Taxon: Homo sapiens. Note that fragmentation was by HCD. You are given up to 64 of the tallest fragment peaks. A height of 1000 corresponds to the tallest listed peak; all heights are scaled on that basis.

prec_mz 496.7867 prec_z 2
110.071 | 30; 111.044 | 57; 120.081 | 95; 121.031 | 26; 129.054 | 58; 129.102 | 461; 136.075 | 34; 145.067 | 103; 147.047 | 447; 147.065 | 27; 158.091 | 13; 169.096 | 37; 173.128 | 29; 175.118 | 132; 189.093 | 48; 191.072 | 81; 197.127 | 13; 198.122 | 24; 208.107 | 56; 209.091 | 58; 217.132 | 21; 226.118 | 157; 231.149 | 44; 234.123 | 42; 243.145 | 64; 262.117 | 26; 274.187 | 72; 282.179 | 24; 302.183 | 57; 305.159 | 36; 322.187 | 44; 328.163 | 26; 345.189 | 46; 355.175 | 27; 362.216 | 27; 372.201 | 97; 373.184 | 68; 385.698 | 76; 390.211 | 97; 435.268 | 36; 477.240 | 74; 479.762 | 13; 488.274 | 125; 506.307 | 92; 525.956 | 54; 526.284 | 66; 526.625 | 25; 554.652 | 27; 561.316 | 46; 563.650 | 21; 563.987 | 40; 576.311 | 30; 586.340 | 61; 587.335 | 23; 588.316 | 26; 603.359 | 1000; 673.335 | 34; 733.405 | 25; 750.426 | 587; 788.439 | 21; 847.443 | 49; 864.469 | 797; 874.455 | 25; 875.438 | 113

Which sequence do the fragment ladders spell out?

Precursor at m/z 496.7867 and 2+, hence neutral mass 991.559 Da.

The y series goes from the C-terminus, and its starting value is water plus a proton (19.018):
y1 175.118: +156.100 = R
y2 322.187: +147.069 = F
y3 435.268: +113.081 = L/I
y4 506.307: +71.039 = A
y5 603.359: +97.052 = P
y6 750.426: +147.067 = F
y7 864.469: +114.043 = N
Gap between the last y ion and the whole peptide (MH+): 128.10 = K

b series (read from the N-terminus; start 1.007, a proton):
b2 243.145: +242.138 = maybe E + L/I, or K + N; order not shown
b3 390.211: +147.066 = F

Answer: the peptide is KNFPAIFR, with calculated mass 991.560 Da. The steps do not tell L from I, so the letters chosen there are not shown by the ladders.

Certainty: 0.99
Matched peaks: 603.359: y5, 864.469: y7, 750.426: y6, 226.118: b2-NH3, 175.118: y1, 488.274: parent-NH3++, 372.201: b3-H2O, 390.211: b3, 120.081: imm. F, 506.307: y4, 373.184: b3-NH3, 243.145: b2, 302.183: y5++, 847.443: y7-NH3, 322.187: y2, 234.123: NF-CO internal, 169.096: PA internal, 305.159: y2-NH3, 435.268: y3, 362.216: a3, 262.117: NF internal, 733.405: y6-NH3, 282.179: PAI internal, 158.091: y1-NH3